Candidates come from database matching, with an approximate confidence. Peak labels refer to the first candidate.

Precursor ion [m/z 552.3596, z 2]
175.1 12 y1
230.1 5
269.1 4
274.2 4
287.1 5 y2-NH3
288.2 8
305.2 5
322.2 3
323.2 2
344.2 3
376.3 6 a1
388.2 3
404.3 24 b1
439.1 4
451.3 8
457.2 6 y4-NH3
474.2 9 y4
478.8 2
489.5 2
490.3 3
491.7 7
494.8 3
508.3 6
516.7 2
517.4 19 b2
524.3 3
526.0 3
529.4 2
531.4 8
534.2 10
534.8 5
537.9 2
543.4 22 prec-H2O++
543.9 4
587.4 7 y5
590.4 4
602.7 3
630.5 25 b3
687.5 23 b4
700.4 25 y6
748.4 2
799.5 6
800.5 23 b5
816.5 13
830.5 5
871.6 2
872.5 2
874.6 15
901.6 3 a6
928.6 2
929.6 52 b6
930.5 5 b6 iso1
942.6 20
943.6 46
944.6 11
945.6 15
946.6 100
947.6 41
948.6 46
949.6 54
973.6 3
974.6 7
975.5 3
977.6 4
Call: [TMTpro]-VLIGLER (firm)
Modified residues: a TMTpro tag on the N-terminus
Molecular formula: C44[13C]7H91N11[15N]2O13
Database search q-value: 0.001
Protein's organism: Streptomyces formicae
Order taken from the database: none

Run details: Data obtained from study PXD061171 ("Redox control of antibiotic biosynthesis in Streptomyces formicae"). The analysed material came from Streptomyces formicae. Digestion enzyme: trypsin. Setup: Orbitrap Eclipse, CID. Low-resolution MS/MS; allow 0.5 m/z on fragment masses.